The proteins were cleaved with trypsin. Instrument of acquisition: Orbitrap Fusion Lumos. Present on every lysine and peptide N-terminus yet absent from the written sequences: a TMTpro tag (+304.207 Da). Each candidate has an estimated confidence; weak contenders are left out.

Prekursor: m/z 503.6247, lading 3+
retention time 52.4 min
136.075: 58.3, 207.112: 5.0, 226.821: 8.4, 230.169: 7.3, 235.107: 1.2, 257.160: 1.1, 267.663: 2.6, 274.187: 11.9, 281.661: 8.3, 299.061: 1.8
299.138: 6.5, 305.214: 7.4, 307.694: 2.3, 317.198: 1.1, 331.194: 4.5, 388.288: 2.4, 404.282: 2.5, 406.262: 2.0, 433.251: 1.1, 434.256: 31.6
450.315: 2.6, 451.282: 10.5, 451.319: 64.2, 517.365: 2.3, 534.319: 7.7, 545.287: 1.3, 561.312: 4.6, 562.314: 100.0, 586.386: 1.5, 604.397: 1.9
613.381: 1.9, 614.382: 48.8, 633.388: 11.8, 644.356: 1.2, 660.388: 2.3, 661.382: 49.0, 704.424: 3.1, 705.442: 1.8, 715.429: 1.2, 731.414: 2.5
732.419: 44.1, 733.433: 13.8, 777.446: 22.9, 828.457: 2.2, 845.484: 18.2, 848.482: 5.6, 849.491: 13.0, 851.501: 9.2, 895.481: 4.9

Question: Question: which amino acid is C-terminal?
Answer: Lysine (K)

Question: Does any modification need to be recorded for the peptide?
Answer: No, none.

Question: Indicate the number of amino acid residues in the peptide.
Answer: Residues: 7.

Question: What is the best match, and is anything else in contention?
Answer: EQVAYYK - 0.99

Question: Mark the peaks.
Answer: 136.075 [imm(Y)]; 207.112 [internal AY-CO]; 235.107 [internal AY]; 305.214 [intact tag]; 307.694 [y2²⁺]; 406.262 [a1]; 434.256 [b1]; 451.319 [y1]; 534.319 [a2]; 545.287 [b2-NH3]; 562.314 [b2]; 614.382 [y2]; 633.388 [a3]; 644.356 [b3-NH3]; 661.382 [b3]; 704.424 [a4]; 732.419 [b4]; 777.446 [y3]; 848.482 [y4]; 895.481 [b5]

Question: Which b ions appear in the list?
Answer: b1, b2, b3, b4 and b5.

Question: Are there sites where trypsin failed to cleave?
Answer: No.

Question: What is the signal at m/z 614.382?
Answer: m/z 614.382 is labelled y2, which refers to the last 2 residues (YK), charge 1+.